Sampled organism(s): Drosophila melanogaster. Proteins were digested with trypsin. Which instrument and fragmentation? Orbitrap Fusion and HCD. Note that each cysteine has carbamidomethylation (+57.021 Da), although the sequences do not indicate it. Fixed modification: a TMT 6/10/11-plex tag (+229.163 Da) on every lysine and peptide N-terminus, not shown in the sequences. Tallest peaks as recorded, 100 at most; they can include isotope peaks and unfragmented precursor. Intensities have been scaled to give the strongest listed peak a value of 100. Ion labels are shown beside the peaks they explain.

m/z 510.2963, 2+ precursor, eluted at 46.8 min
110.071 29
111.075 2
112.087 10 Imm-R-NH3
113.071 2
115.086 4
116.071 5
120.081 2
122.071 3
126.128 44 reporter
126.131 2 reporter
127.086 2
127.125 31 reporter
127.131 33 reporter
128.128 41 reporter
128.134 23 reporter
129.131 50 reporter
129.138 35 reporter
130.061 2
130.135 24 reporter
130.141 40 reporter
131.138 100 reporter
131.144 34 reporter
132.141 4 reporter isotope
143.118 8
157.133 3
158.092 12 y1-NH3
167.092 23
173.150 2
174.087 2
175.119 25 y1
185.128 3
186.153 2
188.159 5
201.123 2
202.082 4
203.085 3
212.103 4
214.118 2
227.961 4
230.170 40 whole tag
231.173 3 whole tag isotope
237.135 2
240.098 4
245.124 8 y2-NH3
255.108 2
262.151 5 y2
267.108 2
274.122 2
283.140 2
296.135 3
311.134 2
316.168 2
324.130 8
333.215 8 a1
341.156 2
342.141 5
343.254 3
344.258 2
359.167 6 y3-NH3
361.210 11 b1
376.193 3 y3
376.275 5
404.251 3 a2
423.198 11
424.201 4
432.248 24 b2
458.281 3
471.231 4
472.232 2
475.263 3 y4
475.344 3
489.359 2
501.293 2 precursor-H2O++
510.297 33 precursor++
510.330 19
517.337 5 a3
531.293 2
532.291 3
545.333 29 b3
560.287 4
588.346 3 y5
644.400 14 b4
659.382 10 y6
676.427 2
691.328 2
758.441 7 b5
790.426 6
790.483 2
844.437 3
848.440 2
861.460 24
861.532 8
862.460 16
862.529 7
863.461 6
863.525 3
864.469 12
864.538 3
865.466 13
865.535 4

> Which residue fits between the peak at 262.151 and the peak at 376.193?
The gap amounts to 114.042; the matching residue is asparagine (N) at residue mass 114.043.

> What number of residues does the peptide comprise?
Number of residues: 7.

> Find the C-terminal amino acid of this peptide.
R (arginine).

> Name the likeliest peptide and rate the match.
- MALVNSR [very strong]

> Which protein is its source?
BetaH spectrin (kst, Q99140), residues 744 to 750.

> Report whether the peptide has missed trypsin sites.
Missed sites: 0.